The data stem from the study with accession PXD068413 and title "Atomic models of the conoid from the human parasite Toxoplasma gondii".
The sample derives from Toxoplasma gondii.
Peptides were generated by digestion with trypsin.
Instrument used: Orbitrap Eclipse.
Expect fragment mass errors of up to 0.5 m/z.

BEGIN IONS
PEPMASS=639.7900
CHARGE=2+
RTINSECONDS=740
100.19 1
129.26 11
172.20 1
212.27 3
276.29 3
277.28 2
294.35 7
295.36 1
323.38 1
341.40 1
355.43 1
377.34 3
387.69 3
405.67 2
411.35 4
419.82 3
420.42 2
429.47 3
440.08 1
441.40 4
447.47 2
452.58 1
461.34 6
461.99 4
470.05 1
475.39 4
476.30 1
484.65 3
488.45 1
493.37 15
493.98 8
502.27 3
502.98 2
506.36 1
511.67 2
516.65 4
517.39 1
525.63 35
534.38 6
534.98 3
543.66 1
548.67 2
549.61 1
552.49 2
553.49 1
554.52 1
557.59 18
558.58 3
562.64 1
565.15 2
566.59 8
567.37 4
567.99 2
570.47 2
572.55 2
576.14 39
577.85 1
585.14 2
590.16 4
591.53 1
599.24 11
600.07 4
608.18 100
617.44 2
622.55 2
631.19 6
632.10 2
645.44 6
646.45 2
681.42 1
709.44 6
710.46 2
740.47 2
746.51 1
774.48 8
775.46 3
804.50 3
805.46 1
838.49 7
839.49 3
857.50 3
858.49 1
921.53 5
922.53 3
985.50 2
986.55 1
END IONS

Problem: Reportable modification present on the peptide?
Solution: Yes, it is modified: oxidation on M3 and oxidation on M8.

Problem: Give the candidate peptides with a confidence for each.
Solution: GNM[Oxidation]RPHEM[Oxidation]KF (very strong)

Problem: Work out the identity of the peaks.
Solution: y2-H2O+ at 276.29, y2+ at 294.35, y3+ at 441.40, b4+ at 475.39, b4+ M+1 at 476.30, b8++ at 493.37, b9++ at 557.59, b6+ at 709.44, b6+ M+1 at 710.46, y6+ at 804.50, y6+ M+1 at 805.46, b7+ at 838.49, b7+ M+1 at 839.49, b8+ at 985.50, b8+ M+1 at 986.55

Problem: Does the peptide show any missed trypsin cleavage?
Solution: 1 missed, following K9.

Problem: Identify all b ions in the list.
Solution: b4, b6, b7, b8 and b9.